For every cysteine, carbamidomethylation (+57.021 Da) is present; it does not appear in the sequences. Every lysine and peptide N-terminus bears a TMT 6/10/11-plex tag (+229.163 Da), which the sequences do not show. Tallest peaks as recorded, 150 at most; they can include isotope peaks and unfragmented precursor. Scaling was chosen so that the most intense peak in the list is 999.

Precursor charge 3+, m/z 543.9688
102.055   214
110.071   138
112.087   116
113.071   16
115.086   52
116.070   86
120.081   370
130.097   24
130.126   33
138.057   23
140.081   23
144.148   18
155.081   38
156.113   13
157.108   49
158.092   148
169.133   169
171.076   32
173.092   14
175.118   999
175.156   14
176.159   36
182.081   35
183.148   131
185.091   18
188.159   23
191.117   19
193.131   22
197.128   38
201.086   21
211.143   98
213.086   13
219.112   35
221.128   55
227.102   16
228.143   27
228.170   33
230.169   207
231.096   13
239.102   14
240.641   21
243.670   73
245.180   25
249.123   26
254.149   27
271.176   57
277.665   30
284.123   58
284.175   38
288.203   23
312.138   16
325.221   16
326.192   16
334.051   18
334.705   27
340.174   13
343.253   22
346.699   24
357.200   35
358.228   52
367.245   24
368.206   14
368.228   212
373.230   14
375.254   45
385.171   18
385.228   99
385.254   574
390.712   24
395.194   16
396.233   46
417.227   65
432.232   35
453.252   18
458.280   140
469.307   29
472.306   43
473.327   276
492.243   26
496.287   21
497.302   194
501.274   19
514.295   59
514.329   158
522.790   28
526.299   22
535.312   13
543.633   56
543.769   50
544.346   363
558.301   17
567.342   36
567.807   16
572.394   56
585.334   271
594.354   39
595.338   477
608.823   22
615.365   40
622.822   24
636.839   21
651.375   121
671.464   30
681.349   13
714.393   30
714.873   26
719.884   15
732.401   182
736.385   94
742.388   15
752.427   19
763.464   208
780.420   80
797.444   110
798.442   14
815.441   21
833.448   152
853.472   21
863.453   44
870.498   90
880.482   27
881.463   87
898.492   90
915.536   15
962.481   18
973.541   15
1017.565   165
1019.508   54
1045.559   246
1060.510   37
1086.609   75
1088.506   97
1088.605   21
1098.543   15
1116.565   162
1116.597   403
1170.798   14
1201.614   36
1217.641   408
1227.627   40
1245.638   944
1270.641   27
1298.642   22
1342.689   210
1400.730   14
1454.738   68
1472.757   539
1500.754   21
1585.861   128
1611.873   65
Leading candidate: QRPGETFAEPLR - 99%
PTMs: only the fixed ones
Molecular formula: C69[13C]4H117N20[15N]O21
Calculated mass: 1628.8837 Da
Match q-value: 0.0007
Source protein: Calponin-homology (CH) domain-containing protein (NEMVEDRAFT_v1g200103, A7RPE4)
Residues: 50-61
Measured neutral mass: 1628.885 Da
Cleavage: one end was not made by the enzyme
Order not shown by the fragments: none
Peak assignments: 102.055 [imm(E)], 112.087 [imm(R-NH3)], 120.081 [imm(F)], 155.081 [internal-PG], 157.108 [y1-H2O+], 158.092 [y1-NH3+], 173.092 [internal-AE-CO], 175.118 [y1+], 183.148 [internal-PL-CO], 191.117 [internal-FA-CO], 193.131 [y3++], 201.086 [internal-AE], 211.143 [internal-PL], 213.086 [internal-ET-H2O], 219.112 [internal-FA], 221.128 [internal-TF-CO], 227.102 [internal-EP], 230.169 [whole tag], 231.096 [internal-ET], 249.123 [internal-TF], 271.176 [y2-NH3+], 284.123 [internal-PGE], 288.203 [y2+], 326.192 [b4-NH3++], 334.705 [b4++], 358.228 [b1+], 367.245 [y3-H2O+], 368.228 [y3-NH3+], 385.171 [internal-PGET], 385.254 [y3+], 390.712 [b5-NH3++], 417.227 [y7++], 496.287 [y4-H2O+], 497.302 [b2-NH3+], 514.295 [y4+], 514.329 [b2+], 585.334 [y5+], 594.354 [b3-NH3+], 636.839 [y11++], 651.375 [b4-NH3+], 714.393 [y6-H2O+], 719.884 [b11-NH3++], 732.401 [y6+], 780.420 [b5-NH3+], 797.444 [b5+], 798.442 [b5+ isotope], 815.441 [y7-H2O+], 833.448 [y7+], 870.498 [a6+], 880.482 [b6-H2O+], 881.463 [b6-NH3+], 898.492 [b6+], 1017.565 [a7+], 1019.508 [y9+], 1045.559 [b7+], 1088.605 [a8+], 1116.565 [y10+], 1116.597 [b8+], 1217.641 [a9+], 1227.627 [b9-H2O+], 1245.638 [b9+], 1342.689 [b10+]

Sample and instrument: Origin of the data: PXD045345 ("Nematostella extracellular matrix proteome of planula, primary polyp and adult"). The sample comes from Nematostella vectensis. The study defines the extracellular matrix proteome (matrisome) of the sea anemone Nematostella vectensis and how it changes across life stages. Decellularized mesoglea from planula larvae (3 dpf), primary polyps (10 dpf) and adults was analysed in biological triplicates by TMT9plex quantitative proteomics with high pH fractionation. The sample: material: decellularized mesoglea (extracellular matrix). The sample was digested using trypsin. Acquired on Q Exactive.